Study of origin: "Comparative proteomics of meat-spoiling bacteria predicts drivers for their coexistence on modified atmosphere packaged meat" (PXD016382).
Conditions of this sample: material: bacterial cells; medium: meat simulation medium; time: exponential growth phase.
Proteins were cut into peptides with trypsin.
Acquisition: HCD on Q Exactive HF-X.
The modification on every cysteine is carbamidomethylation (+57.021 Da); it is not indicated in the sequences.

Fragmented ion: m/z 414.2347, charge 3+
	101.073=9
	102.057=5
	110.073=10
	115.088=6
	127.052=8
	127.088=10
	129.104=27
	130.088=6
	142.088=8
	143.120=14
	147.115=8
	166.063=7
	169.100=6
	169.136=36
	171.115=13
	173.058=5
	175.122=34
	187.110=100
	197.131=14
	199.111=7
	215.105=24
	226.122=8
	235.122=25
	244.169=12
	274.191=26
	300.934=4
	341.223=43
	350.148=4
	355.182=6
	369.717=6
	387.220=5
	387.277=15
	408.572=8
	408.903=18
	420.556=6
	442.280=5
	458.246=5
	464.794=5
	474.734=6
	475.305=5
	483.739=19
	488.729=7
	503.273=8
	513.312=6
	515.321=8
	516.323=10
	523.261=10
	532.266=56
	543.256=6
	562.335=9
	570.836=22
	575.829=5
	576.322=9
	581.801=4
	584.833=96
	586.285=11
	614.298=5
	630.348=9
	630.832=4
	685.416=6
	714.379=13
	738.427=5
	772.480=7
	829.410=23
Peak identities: 147.115 (y1 +K) | 244.169 (y2 +P) | 341.223 (y3 +P) | 171.115 (y3++) | 513.312 (y5 +AT) | 738.427 (y7 +PQ) | 369.717 (y7++) | 503.273 (b4) | 129.104 (y1-H2O) | 130.088 (y1-NH3) | 101.073 (imm Q)
Proposed peptide: M[+15.9949]NKLPQATPPK
Match confidence: 0.90
Elemental formula: C54H93N15O16S | Monoisotopic mass: 1239.6645 Da | Backbone bonds with an ion: 5 of 10 | Protein's organism: Carnobacterium maltaromaticum | Observed mass: 1239.682 Da